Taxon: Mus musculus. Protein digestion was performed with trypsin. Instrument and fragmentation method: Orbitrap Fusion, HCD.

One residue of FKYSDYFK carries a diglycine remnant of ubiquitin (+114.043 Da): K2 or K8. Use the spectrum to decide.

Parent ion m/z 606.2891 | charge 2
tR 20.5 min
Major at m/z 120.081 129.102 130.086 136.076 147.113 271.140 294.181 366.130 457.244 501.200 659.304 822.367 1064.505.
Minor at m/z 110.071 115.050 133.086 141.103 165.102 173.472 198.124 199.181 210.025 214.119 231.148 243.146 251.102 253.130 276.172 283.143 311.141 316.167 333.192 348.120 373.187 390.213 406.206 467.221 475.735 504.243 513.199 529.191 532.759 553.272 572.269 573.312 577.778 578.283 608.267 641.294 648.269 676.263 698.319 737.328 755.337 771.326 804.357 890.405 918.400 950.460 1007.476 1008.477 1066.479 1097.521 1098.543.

The residue carrying it is K2: FK[GG]YSDYFK. Supporting ion data: y1 at 147.113, y5 at 659.304 and y6 at 822.367. Fit: K2, not K8.

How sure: 0.99
Peak annotations:
147.113  y1
294.181  y2
457.244  y3
572.269  y4
659.304  y5
822.367  y6
1064.505  y7
532.759  y7^2
390.213  b2
553.272  b3
755.337  b5
918.400  b6
129.102  y1-18
130.086  y1-17
276.172  y2-18
641.294  y5-18
804.357  y6-18
373.187  b2-17
737.328  b5-18
890.405  a6
251.102  internal YS
283.143  internal YF-28
311.141  internal YF
348.120  internal YSD-18
366.130  internal YSD
406.206  internal K[GG]Y
513.199  internal SDYF
529.191  internal YSDY
608.267  internal K[GG]YSD
120.081  imm. F
136.076  imm. Y